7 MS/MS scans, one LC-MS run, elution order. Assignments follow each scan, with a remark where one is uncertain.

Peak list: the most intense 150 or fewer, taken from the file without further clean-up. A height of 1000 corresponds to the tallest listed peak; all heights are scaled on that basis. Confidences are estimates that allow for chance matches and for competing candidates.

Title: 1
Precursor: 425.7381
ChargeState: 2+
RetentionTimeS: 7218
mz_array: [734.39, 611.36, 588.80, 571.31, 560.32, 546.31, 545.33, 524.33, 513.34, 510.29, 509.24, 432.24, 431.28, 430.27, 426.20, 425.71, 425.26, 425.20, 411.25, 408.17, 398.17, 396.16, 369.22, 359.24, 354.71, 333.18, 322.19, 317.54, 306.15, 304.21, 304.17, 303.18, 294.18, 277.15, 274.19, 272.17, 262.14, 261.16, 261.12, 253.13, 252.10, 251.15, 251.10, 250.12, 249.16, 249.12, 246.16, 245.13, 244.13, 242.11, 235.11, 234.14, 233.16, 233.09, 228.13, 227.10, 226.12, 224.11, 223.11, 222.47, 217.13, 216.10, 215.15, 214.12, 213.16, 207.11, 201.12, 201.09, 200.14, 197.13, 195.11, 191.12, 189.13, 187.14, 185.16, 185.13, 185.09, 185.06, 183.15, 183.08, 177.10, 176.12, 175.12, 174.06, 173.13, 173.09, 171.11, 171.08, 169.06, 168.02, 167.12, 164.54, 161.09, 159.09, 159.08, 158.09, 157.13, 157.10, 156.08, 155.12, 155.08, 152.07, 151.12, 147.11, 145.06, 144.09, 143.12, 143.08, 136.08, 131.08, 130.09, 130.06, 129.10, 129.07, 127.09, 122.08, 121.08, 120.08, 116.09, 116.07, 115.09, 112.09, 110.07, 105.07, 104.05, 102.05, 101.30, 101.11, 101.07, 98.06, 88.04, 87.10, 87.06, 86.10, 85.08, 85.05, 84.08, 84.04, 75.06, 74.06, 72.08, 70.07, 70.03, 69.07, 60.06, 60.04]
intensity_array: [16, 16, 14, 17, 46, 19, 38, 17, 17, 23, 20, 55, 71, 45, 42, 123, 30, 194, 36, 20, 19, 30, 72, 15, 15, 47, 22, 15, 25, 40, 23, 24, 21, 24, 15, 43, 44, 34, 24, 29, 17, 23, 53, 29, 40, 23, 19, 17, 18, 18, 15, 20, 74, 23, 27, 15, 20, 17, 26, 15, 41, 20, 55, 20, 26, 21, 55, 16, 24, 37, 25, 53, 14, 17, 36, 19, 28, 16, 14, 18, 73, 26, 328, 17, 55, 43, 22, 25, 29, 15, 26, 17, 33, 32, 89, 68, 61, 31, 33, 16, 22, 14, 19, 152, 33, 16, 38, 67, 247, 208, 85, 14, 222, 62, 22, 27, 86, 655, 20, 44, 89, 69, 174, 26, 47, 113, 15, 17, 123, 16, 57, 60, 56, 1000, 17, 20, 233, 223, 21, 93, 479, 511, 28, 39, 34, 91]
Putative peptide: SAFLVADK, probability 0.80; another sequence or form, probability 0.20
Fragment ions: 60.04 -> a1; 72.08 -> immonium V; 84.08 -> immonium K-NH3; 85.08 -> immonium K-NH3+i; 86.10 -> immonium L/I; 87.10 -> immonium L/I+i; 88.04 -> immonium D; 101.11 -> immonium K; 120.08 -> immonium F; 121.08 -> immonium F+i; 129.10 -> y1-H2O; 130.09 -> y1-NH3; 131.08 -> a2; 147.11 -> y1; 159.08 -> b2; 262.14 -> y2; 306.15 -> b3; 333.18 -> y3; 432.24 -> y4; 545.33 -> y5

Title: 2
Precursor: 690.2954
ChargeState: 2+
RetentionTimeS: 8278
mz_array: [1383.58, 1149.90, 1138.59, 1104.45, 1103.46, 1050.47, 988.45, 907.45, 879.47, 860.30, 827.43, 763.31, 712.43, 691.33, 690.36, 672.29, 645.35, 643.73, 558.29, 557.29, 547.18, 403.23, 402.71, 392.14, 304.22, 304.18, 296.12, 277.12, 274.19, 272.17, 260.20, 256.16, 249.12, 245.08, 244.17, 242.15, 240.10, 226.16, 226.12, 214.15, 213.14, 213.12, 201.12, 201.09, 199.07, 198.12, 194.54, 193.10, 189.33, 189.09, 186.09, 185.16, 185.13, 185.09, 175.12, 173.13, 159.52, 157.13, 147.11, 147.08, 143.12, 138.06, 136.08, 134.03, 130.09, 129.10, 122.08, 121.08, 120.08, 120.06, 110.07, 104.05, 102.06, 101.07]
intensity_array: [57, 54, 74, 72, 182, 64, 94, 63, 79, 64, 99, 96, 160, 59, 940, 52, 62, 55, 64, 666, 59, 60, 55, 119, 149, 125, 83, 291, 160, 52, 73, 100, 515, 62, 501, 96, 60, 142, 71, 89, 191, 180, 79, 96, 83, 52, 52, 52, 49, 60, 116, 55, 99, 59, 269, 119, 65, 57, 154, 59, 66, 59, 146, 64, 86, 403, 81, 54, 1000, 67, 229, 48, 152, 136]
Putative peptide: FEDC(+58.01)GNVPSEPK, probability 0.99
Fragment ions: 102.06 -> immonium E; 120.08 -> immonium F; 121.08 -> immonium F+i; 129.10 -> y1-H2O; 130.09 -> y1-NH3; 147.11 -> y1; 185.09 -> int(PS); 226.16 -> y2-H2O; 244.17 -> y2; 245.08 -> int(ED); 249.12 -> a2; 277.12 -> b2; 392.14 -> b3; 557.29 -> y5; 558.29 -> y5+i; 827.43 -> y8; 988.45 -> y9; 1103.46 -> y10; 1104.45 -> y10+i

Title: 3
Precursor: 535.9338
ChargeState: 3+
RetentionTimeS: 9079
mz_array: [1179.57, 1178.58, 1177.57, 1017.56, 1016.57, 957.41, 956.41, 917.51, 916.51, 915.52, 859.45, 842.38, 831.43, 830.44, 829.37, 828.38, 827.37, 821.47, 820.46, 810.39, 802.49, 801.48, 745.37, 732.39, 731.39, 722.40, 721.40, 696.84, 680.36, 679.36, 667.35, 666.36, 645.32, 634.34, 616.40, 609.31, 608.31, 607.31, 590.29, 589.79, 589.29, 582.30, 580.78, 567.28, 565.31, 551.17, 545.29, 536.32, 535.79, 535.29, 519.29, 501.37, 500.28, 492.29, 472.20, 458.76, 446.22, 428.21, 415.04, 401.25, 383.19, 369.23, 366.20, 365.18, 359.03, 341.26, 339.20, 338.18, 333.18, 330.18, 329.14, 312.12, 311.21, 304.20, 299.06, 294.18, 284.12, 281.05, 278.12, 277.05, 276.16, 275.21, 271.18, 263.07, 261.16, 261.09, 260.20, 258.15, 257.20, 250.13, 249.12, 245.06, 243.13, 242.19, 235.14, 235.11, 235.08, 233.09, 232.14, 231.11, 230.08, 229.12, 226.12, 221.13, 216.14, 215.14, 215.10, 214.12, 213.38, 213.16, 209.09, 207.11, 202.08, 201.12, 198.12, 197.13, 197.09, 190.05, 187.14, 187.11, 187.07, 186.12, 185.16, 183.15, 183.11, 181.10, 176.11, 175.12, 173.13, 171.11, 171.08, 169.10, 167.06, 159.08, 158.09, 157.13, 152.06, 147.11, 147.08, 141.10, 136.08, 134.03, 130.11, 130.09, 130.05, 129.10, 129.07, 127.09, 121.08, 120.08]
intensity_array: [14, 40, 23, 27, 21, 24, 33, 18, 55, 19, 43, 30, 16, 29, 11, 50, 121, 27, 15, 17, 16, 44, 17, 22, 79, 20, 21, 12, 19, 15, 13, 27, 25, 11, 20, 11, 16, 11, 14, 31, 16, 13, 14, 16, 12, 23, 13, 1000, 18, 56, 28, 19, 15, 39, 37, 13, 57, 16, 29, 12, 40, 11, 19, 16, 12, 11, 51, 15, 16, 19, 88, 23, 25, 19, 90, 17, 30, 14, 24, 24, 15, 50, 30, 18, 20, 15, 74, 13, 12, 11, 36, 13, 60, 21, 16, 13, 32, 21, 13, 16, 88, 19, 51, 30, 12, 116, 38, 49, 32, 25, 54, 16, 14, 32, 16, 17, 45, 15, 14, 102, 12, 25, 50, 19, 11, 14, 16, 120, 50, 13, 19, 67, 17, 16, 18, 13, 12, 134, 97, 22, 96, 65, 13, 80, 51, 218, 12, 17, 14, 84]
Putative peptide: VNDVC(+58.01)TN(+0.98)GQDLIKK, probability 0.98
Fragment ions: 129.10 -> y1-H2O; 130.09 -> y1-NH3; 130.11 -> y1-H2O+i; 147.11 -> y1; 186.12 -> a2; 197.09 -> b2-NH3; 214.12 -> b2; 257.20 -> y2-H2O; 275.21 -> y2; 312.12 -> b3-NH3; 329.14 -> b3; 401.25 -> y7(2+); 428.21 -> b4; 458.76 -> y8(2+); 500.28 -> y9-H2O(2+); 501.37 -> y4; 580.78 -> y10-H2O(2+); 589.79 -> y10(2+); 590.29 -> y10(2+)+i; 616.40 -> y5; 696.84 -> y12(2+); 801.48 -> y7; 802.49 -> y7+i; 916.51 -> y8; 917.51 -> y8+i; 1017.56 -> y9; 1178.58 -> y10; 1179.57 -> y10+i

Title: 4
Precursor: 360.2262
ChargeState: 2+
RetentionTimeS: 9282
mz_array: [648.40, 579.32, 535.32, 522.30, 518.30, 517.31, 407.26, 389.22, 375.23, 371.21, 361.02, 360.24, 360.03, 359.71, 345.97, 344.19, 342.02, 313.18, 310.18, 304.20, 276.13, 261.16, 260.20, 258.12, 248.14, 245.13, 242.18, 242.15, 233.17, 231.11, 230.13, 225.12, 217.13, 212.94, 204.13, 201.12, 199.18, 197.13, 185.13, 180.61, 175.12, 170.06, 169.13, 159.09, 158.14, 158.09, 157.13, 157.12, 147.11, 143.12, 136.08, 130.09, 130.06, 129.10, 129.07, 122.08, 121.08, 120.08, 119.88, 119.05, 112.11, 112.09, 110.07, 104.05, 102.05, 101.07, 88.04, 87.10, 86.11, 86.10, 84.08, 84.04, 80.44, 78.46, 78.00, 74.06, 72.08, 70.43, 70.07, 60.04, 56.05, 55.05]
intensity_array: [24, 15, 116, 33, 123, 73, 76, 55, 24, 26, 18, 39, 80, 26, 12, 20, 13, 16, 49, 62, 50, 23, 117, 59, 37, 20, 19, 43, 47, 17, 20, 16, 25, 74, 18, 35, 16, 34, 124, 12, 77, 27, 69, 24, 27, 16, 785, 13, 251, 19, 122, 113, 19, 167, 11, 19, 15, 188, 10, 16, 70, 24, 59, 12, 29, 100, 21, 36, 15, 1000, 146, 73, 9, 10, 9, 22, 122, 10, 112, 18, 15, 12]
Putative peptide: AIGAFLK, probability 0.99
Fragment ions: 84.08 -> immonium K-NH3; 86.10 -> immonium L/I; 87.10 -> immonium L/I+i; 101.07 -> int(GA-CO); 120.08 -> immonium F; 121.08 -> immonium F+i; 129.07 -> int(GA); 129.10 -> y1-H2O; 130.09 -> y1-NH3; 147.11 -> y1; 157.13 -> a2; 158.14 -> a2+i; 185.13 -> b2; 233.17 -> int(FL-CO); 242.15 -> b3; 242.18 -> y2-H2O; 260.20 -> y2; 261.16 -> int(FL); 276.13 -> int(GAF); 313.18 -> b4; 389.22 -> int(IGAF); 407.26 -> y3; 518.30 -> y5-NH3; 535.32 -> y5

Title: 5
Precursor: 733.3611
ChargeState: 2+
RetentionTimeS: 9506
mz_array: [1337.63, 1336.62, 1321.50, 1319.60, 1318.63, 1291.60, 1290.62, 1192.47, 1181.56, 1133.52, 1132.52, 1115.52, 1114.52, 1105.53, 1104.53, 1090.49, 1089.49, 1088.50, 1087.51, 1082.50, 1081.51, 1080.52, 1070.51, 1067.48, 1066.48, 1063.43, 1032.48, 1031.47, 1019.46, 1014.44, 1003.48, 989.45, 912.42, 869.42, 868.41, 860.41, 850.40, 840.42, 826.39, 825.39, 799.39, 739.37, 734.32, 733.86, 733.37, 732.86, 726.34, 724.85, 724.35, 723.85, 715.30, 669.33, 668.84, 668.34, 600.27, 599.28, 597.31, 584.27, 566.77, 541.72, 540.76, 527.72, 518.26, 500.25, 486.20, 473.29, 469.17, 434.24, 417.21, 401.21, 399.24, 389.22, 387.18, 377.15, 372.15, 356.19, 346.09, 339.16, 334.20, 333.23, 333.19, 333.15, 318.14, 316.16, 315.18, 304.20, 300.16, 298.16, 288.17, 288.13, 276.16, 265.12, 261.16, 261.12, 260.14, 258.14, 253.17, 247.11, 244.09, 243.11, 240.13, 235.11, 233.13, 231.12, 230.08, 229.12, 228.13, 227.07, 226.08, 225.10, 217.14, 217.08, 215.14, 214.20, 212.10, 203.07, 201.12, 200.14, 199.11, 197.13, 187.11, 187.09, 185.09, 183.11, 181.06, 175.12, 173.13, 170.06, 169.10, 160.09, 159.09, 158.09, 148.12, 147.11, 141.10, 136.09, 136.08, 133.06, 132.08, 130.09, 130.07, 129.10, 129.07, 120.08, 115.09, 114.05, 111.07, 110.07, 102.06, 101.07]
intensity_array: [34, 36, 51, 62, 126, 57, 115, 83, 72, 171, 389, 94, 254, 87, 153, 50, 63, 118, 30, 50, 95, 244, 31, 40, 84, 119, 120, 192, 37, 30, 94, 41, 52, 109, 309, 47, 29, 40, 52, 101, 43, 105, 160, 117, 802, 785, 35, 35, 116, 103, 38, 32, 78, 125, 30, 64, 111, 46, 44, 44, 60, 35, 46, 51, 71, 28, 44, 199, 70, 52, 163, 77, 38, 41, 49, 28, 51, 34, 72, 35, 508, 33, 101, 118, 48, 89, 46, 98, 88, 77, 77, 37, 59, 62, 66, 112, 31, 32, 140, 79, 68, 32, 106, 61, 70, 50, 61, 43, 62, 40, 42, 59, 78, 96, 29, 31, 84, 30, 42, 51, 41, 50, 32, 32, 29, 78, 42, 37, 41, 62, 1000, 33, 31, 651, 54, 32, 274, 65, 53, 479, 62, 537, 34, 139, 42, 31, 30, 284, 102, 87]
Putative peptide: ELRPNEEYTWK at M+1, probability 0.99
Fragment ions: 102.06 -> a1; 129.10 -> y1-H2O; 130.09 -> y1-NH3; 136.08 -> immonium Y; 147.11 -> y1; 148.12 -> y1+i; 159.09 -> immonium W; 160.09 -> immonium W+i; 212.10 -> int(PN); 215.14 -> a2; 226.08 -> int(NE-H2O); 244.09 -> int(NE); 247.11 -> int(YT-H2O); 260.14 -> int(TW-CO); 265.12 -> int(YT); 288.13 -> int(TW); 315.18 -> y2-H2O; 316.16 -> y2-NH3; 333.19 -> y2; 334.20 -> y2+i; 399.24 -> b3; 417.21 -> y3-NH3; 434.24 -> y3; 566.77 -> b9(2+); 597.31 -> y4; 668.34 -> y10(2+); 668.84 -> y10(2+)+i; 669.33 -> y10(2+)+2i; 723.85 -> p-H2O(2+); 724.35 -> p-NH3(2+); 724.85 -> p-NH3(2+)+i; 726.34 -> y5; 732.86 -> p(2+); 739.37 -> b6; 840.42 -> a7; 850.40 -> b7-H2O; 868.41 -> b7; 869.42 -> b7+i; 1003.48 -> a8; 1014.44 -> b8-NH3; 1031.47 -> b8; 1032.48 -> b8+i; 1066.48 -> y8; 1067.48 -> y8+i; 1104.53 -> a9; 1105.53 -> a9+i; 1114.52 -> b9-H2O; 1115.52 -> b9-H2O+i; 1132.52 -> b9; 1133.52 -> b9+i

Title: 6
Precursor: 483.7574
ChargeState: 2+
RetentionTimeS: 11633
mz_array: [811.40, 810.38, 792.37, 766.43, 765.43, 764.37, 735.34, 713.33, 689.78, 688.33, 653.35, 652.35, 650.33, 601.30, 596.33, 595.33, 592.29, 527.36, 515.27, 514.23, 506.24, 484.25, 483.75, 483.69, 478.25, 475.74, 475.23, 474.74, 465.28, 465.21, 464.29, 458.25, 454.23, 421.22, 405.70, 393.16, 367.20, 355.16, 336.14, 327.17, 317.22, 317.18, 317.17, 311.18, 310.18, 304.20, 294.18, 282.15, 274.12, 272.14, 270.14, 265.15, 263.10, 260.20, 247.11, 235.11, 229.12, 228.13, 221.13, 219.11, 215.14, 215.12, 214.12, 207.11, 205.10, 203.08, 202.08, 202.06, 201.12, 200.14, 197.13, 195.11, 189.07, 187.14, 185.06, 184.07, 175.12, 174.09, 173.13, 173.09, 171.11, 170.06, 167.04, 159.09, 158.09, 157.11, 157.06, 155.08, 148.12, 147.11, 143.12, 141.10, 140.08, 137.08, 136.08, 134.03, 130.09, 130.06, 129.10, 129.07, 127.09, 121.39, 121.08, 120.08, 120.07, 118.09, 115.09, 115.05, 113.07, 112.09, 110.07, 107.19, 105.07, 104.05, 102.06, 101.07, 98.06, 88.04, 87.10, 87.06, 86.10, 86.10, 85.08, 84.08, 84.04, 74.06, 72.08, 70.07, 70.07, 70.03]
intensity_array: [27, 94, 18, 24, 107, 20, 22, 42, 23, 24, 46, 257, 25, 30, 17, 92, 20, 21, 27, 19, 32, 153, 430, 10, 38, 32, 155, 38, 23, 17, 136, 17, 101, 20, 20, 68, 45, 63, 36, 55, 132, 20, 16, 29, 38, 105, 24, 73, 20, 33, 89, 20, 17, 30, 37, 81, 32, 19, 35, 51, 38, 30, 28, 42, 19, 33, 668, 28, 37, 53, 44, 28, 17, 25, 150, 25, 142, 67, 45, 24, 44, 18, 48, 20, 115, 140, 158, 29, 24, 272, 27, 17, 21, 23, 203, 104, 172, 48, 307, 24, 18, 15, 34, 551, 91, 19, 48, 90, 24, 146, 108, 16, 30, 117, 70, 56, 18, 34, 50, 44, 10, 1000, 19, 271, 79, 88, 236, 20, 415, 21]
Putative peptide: SNLGMFGIK, probability 0.99
Fragment ions: 84.08 -> immonium K-NH3; 85.08 -> immonium K-NH3+i; 86.10 -> immonium L/I; 87.06 -> immonium N; 87.10 -> immonium L/I+i; 104.05 -> immonium M; 120.08 -> immonium F; 121.08 -> immonium F+i; 129.10 -> y1-H2O; 130.09 -> y1-NH3; 143.12 -> int(LG-CO); 147.11 -> y1; 148.12 -> y1+i; 171.11 -> int(LG); 174.09 -> a2; 184.07 -> b2-H2O; 185.06 -> b2-NH3; 189.07 -> int(GM); 200.14 -> int(NL-CO); 202.08 -> b2; 203.08 -> b2+i; 205.10 -> int(FG); 228.13 -> int(NL); 260.20 -> y2; 317.22 -> y3; 336.14 -> int(GMF); 355.16 -> b4-NH3; 393.16 -> int(GMFG); 464.29 -> y4; 595.33 -> y5; 596.33 -> y5+i; 652.35 -> y6; 653.35 -> y6+i; 765.43 -> y7

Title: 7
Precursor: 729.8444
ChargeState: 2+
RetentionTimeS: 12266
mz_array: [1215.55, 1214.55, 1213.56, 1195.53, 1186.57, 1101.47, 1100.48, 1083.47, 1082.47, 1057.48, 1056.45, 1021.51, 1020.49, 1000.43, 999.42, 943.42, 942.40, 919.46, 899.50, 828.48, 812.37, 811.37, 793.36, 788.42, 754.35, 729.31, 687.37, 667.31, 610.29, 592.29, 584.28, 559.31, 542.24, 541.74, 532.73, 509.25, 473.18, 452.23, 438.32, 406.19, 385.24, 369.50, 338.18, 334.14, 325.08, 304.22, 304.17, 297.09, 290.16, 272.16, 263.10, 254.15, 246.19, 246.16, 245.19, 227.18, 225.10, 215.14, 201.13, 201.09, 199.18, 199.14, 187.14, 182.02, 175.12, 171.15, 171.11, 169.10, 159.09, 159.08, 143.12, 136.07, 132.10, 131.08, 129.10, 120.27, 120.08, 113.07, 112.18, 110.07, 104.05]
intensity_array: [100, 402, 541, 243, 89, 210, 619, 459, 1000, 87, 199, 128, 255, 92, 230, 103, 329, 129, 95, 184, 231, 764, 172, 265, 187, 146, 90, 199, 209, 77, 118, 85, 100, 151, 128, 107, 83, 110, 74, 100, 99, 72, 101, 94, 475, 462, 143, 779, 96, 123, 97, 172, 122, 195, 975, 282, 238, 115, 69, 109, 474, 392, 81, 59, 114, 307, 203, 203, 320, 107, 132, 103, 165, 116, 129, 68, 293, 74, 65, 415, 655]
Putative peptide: C(+58.01)YLTMTQALEAR at M+1, probability 0.95
Fragment ions: 104.05 -> immonium M; 136.07 -> immonium Y; 175.12 -> y1; 246.16 -> y2; 297.09 -> a2; 325.08 -> b2; 559.31 -> y5; 687.37 -> y6; 788.42 -> y7; 919.46 -> y8; 1020.49 -> y9; 1021.51 -> y9+i

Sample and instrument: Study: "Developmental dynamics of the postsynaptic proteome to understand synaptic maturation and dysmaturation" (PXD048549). The study's record names Callithrix jacchus and Mus musculus. The study tracks how the protein composition of the postsynaptic density changes during brain development in mice (2 to 12 weeks) and common marmosets (0 to 24 months) using label-free proteomics of purified postsynaptic density fractions. This dataset holds a single marmoset brain run, so it supports no within-dataset comparison. Postsynaptic density purified by differential and sucrose gradient centrifugation; reduction, carboxymethylation, desalting, trypsin digestion; nano-LC C18 250 min gradient on Q Exactive HF-X, positive mode, top-10 data-dependent acquisition, label-free quantification. Sample conditions: health: normal; time: adult; extract: postsynaptic density fraction. Proteins were subjected to digestion with trypsin. Acquired on Q Exactive HF-X with HCD.